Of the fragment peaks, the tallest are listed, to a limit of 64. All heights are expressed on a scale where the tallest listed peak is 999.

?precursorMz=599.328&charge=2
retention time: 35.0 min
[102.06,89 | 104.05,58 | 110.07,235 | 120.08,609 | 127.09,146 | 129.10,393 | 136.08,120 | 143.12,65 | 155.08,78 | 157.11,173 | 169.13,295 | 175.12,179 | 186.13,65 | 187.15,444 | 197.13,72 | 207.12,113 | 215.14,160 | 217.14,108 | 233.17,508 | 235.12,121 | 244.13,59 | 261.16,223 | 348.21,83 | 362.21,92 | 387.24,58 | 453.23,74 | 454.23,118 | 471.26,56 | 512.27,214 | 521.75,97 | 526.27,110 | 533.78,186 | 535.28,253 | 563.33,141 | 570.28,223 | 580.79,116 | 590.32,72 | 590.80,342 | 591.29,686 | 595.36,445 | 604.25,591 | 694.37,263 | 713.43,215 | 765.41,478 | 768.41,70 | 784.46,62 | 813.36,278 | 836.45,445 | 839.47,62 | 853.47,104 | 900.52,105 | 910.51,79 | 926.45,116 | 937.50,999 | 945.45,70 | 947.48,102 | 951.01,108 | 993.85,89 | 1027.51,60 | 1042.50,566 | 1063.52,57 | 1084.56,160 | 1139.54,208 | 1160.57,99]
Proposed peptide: IFTAAMQLFR
Estimated confidence: 99%
Formula: C56H88N14O13S
Monoisotopic mass: 1196.6376 Da
Share of listed intensity explained: 36%
Bond coverage: 7 of 9
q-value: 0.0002
Protein match: Bacterial regulatory proteins, tetR family (DEACI_0355, A0A8S0X6F3)
Protein positions: 18-27
Identified fragments:
m/z 104.05: immonium M
m/z 120.08: immonium F
m/z 157.11: y1-H2O+
m/z 175.12: y1+
m/z 233.17: a2+
m/z 244.13: internal TAA
m/z 261.16: b2+
m/z 362.21: b3+
m/z 533.78: y9-H2O++
m/z 563.33: y4+
m/z 590.32: parent-H2O++
m/z 694.37: y5+
m/z 765.41: y6+
m/z 836.45: y7+
m/z 937.50: y8+
m/z 1084.56: y9+

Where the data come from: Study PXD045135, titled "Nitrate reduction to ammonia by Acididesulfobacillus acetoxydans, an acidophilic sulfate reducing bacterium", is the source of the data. Organism of origin: Acididesulfobacillus acetoxydans. The sample: strain: DSM 29876; material: cells; medium: anoxic basal medium with glycerol and yeast extract; time: mid-exponential phase; treatment: sulfate as electron acceptor (20 mM sulfate). Protease: trypsin. Fragmentation by HCD; spectra measured on Orbitrap Exploris 480.